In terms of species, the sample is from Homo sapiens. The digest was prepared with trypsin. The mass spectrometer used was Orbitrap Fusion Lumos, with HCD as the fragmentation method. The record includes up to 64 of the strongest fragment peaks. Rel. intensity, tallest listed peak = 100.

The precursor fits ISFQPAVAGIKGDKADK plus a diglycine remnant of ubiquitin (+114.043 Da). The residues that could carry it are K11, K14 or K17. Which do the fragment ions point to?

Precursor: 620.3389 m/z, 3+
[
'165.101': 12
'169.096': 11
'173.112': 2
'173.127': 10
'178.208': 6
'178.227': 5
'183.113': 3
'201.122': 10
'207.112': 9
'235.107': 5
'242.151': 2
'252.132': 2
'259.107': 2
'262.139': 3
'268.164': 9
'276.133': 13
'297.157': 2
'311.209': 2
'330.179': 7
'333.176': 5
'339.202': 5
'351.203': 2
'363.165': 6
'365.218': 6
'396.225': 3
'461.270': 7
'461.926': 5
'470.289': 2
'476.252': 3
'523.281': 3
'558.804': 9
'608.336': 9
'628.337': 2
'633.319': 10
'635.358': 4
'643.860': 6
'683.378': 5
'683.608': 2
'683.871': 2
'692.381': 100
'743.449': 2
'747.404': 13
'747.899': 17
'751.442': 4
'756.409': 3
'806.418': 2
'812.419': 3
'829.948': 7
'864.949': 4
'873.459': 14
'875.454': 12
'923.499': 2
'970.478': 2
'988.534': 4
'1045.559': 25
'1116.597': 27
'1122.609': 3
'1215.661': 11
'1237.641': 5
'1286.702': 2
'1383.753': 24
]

Position of the modification: K11. Written out: ISFQPAVAGIK[GG]GDKADK. The assignment to K11 agrees with y4+ at 461.270 and y6+ at 633.319, while the assignment to K14 does not. The ion evidence from y3+ at 333.176, y4+ at 461.270 and y6+ at 633.319 matches a modified K11 and not a modification on K17.

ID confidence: confident
Peak annotations:
169.096  int(PA)
173.127  a2+
183.113  b2-H2O+
201.122  b2+
207.112  int(SF-CO)
235.107  int(SF)
242.151  int(AVA)
262.139  y2+
268.164  int(PAV)
276.133  int(FQ)
297.157  int(QPA)
330.179  b3-H2O+
333.176  y3+
339.202  int(PAVA)
363.165  int(SFQ)
396.225  int(QPAV)
461.270  y4+
476.252  b4+
523.281  y9++
558.804  y10++
608.336  y11++
633.319  y6+
643.860  y12++
683.378  y13-H2O++
683.871  y13-NH3++
692.381  y13++
747.404  y14-H2O++
747.899  y14-NH3++
756.409  y14++
829.948  y15++
864.949  y16-NH3++
873.459  y16++
875.454  y7+
988.534  y8+
1045.559  y9+
1116.597  y10+
1215.661  y11+
1286.702  y12+
1383.753  y13+